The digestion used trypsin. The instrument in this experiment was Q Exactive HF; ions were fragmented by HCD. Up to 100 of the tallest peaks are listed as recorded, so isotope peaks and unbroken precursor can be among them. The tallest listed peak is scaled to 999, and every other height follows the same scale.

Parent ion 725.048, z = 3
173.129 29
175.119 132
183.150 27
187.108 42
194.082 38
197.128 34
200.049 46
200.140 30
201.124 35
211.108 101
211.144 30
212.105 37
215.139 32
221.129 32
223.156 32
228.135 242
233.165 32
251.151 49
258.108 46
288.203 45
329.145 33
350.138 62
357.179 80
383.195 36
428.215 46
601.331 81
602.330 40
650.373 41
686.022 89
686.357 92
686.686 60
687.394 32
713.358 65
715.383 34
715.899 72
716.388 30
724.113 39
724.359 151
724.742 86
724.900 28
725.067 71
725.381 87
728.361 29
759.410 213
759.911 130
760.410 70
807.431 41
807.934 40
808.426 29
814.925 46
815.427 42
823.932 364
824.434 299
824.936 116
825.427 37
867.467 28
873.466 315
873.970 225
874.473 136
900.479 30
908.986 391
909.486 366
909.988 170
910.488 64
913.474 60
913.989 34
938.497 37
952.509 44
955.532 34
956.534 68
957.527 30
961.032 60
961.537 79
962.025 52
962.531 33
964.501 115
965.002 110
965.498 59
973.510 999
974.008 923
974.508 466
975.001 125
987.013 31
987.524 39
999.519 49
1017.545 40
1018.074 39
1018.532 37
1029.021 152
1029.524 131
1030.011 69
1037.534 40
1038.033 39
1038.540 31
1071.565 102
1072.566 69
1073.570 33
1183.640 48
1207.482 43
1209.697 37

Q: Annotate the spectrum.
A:
  175.119 y1+ +R
  288.203 y2+ +I
  687.394 y5+ +REN
  650.373 y10++
  715.899 y11++ +M
  759.410 y12++ +S
  823.932 y13++ +E
  873.466 y14++ +V
  908.986 y15++ +A
  973.510 y16++ +E
  1037.534 y17++ +Q
  228.135 b2+ +VQ
  357.179 b3+ +E
  428.215 b4+ +A
  999.519 y8-NH3+
  1183.640 y9-NH3+
  814.925 y13-H2O++
  900.479 y15-NH3++
  964.501 y16-H2O++
  1029.021 y17-NH3++
  211.108 b2-NH3+
  200.140 a2+
  173.129 int(SL-CO)
  201.124 int(SL)
  258.108 int(QE)
  329.145 int(QEA)
  759.911 y12++ M+1
  760.410 y12++ M+2
  815.427 y13-H2O++ M+1
  824.434 y13++ M+1
  824.936 y13++ M+2
  873.970 y14++ M+1
  874.473 y14++ M+2
  909.486 y15++ M+1
  909.988 y15++ M+2
  910.488 y15++ M+3
  965.002 y16-H2O++ M+1
  965.498 y16-H2O++ M+2
  974.008 y16++ M+1
  974.508 y16++ M+2
  1029.524 y17-NH3++ M+1
  1038.033 y17++ M+1
  1038.540 y17++ M+2

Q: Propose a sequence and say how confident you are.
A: VQEAVESMVK(prop)SLERENIR
How sure: probable, 90%
Other candidates: -

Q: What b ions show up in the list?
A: b2, b3 and b4.

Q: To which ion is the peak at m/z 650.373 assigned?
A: You are looking at y10++ at m/z 650.373, which corresponds to the last 10 residues (VKSLERENIR), charge 2+.

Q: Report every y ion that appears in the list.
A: y1, y2, y5, y10, y11, y12, y13, y14, y15, y16 and y17.